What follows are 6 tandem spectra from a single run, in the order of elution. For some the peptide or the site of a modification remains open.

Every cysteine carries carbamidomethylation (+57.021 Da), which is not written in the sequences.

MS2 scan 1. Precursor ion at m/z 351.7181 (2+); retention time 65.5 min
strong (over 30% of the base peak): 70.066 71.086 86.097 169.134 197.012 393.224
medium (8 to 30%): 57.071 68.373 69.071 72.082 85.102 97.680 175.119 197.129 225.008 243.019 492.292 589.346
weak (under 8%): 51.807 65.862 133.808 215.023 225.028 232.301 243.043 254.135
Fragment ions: none
Possible sequences: none found
Precursor neutral mass: 701.422 Da

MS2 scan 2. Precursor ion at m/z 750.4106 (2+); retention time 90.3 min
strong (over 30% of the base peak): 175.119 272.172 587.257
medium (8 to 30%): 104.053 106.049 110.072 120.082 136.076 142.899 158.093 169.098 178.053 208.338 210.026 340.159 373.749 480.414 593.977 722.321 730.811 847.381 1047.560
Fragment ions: none
Possible sequences: none found
Precursor neutral mass: 1498.807 Da

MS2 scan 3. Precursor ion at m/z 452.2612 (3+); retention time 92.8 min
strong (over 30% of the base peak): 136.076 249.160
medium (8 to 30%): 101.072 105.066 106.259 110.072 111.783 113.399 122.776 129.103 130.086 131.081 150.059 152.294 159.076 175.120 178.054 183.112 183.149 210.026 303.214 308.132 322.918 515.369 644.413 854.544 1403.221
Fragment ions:
m/z 175.120: y1 +R
Possible sequences: {"NGVLLVPLTESGR": "35%"}
Precursor neutral mass: 1353.762 Da

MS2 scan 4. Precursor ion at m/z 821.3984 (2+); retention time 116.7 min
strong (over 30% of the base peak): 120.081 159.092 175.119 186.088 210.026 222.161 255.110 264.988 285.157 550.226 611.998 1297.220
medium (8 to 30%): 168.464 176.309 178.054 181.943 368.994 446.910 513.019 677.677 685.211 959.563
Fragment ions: none
Possible sequences: unassigned
Precursor neutral mass: 1640.782 Da

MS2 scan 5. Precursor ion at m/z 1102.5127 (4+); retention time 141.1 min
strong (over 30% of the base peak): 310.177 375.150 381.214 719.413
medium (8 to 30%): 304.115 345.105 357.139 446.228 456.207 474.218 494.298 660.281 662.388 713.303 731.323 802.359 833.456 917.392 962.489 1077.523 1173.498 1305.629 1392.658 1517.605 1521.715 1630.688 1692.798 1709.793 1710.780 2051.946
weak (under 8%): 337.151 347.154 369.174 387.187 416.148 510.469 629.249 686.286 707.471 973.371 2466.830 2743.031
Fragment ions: none
Possible sequences: none found
Precursor neutral mass: 4406.022 Da

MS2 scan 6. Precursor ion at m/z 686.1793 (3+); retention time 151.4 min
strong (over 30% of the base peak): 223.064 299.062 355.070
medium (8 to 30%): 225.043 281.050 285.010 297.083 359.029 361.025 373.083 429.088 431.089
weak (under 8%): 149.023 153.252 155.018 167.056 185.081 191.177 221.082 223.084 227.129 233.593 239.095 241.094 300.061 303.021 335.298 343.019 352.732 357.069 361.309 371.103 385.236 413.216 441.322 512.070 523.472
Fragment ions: none
Possible sequences: none found
Precursor neutral mass: 2055.516 Da

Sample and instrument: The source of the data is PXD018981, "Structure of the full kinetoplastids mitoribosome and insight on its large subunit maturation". Organisms in this study: Leishmania tarentolae and Trypanosoma cruzi cruzi. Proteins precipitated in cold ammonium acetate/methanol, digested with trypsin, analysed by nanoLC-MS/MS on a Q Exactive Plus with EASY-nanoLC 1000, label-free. Digestion protease: trypsin.